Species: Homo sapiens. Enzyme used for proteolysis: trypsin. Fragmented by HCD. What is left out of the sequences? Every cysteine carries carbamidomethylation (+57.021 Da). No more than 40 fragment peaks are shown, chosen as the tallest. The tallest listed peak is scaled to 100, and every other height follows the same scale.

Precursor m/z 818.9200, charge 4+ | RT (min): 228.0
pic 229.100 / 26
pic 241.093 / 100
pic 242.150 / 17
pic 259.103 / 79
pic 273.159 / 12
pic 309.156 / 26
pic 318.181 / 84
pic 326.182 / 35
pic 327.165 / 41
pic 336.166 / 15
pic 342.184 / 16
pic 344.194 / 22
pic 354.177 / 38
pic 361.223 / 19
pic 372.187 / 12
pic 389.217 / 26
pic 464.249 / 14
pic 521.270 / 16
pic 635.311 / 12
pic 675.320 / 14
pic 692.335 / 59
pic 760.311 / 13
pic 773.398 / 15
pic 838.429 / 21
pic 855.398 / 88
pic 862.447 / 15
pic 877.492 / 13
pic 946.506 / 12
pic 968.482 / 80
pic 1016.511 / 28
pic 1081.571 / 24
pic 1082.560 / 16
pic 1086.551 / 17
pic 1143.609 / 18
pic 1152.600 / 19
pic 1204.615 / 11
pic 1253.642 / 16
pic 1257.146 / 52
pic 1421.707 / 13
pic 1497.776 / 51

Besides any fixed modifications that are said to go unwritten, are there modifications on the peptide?
No.

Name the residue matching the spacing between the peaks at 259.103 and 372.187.
The spacing comes out at 113.084. That corresponds to leucine or isoleucine (L/I), residue mass 113.084.

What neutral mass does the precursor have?
3271.651 Da, the result of (m/z minus 1.00728) times 4.

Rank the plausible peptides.
  GNSIFGLAPMLSDTDKKPFTAILYGNGPGYK - 0.99

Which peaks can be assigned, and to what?
y4 = 464.249, y5 = 521.270, y6 = 635.311, y7 = 692.335, y8 = 855.398, y9 = 968.482, y10 = 1081.571, y11 = 1152.600, y12 = 1253.642, y14 = 1497.776, y16^2 = 877.492, y20^2 = 1086.551, y23^2 = 1257.146, y23^3 = 838.429, b3 = 259.103, b4 = 372.187, b3-H2O = 241.093, b4-H2O = 354.177, a4 = 344.194, internal-PM = 229.100, internal-GLA = 242.150, internal-IFG = 318.181, internal-PML = 342.184, internal-FGLA = 389.217

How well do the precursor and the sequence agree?
The theoretical value, m/z 818.9220, yields a relative error of -2.4 ppm.

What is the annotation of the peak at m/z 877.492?
The peak at m/z 877.492 belongs to y16^2, i.e. the last 16 residues (KKPFTAILYGNGPGYK), charge 2+.

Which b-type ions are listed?
b3 and b4.